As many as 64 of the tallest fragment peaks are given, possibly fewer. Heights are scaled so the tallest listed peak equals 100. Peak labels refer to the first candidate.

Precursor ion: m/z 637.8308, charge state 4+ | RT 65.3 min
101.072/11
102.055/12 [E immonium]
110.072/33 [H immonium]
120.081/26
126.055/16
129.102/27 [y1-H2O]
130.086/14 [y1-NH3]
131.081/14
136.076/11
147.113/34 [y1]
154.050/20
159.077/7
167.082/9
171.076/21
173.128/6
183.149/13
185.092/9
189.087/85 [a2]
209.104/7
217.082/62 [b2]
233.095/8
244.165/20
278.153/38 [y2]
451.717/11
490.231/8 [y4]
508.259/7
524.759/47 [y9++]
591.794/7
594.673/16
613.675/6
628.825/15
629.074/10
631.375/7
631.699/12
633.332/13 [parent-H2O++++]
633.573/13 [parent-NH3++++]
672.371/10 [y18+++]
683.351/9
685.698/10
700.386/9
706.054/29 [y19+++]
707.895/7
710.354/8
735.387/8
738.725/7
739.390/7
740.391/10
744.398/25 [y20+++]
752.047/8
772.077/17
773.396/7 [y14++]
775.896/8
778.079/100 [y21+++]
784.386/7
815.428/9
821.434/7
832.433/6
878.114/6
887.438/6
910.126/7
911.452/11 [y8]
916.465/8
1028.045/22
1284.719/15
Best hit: SETDTSLIRGLVLDHGARHPDMK 90%
Modified residues: none
Molecular formula: C107H178N34O36S
Monoisotopic mass: 2547.2864 Da
Explained intensity: 53%
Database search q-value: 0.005
Taxon: Mus musculus
Precursor neutral mass: 2547.294 Da
Stretches of unproven order: S1-E2, S6-R9, G10-D14, G16-H19, P20-D21

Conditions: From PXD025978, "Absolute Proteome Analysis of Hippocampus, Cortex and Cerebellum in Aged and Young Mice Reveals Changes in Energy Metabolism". Organism: Mus musculus. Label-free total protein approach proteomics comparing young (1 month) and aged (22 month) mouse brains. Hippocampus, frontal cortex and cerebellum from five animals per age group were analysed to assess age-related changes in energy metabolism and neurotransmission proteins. The sample: strain: C57BL/10J; extract: SDS lysate, MED FASP LysC and trypsin digest. Digestion protease: trypsin. Instrument: Q Exactive HF, HCD.